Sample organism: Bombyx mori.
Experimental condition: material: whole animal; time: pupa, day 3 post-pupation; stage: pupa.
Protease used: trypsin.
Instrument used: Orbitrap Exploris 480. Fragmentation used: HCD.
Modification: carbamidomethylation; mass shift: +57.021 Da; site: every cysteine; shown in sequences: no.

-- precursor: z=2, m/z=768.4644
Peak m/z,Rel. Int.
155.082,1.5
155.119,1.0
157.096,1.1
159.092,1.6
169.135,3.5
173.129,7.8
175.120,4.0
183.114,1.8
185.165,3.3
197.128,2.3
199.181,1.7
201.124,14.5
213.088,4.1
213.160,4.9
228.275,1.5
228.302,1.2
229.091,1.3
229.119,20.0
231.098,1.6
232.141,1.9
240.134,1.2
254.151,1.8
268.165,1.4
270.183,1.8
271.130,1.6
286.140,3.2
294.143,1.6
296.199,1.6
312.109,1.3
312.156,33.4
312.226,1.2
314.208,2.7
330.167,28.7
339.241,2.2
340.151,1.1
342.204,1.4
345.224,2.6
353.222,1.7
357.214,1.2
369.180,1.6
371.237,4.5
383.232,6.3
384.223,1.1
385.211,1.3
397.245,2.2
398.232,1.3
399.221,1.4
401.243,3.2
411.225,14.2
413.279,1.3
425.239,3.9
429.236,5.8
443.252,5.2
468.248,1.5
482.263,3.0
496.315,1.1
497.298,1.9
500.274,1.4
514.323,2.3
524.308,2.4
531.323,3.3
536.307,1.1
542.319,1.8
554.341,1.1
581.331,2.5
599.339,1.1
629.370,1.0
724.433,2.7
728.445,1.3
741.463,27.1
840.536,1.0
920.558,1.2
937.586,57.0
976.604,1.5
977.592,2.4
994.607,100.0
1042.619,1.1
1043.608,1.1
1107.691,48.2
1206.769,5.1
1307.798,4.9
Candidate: VETVLGPVPISVLGR 99%
Formula: C70H122N18O20
Theoretical neutral mass: 1534.9083 Da
Matched intensity: 86%
Bonds covered: 11 of 14
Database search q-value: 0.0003
Observed mass: 1534.914 Da
Order taken from the database: V1-E2, P9-I10, S11-V12
Fragment annotation:
mz,ion
994.607,y10
937.586,y9
1107.691,y11
312.156,b3-H2O
330.167,b3
741.463,y7
229.119,b2
201.124,a2
411.225,b4-H2O
429.236,b4
443.252,int. ETVL
1206.769,y12
1307.798,y13
213.160,int. VL
371.237,y7^2
213.088,int. ET-H2O
175.120,y1
169.135,int. PV-CO
531.323,y5
185.165,int. VL-CO
401.243,a4
724.433,y7-NH3
314.208,int. TVL
345.224,y3
581.331,b6-H2O
524.308,b5-H2O
514.323,a5
197.128,int. PV
397.245,int. VPIS
232.141,y2
254.151,int. GPV
270.183,int. VLG
542.319,b5
296.199,int. TVL-H2O
231.098,int. ET
976.604,y10-H2O
155.082,int. GP
268.165,int. LGP
413.279,int. ISVL
357.214,int. SVLG
920.558,y9-NH3
599.339,b6
840.536,y8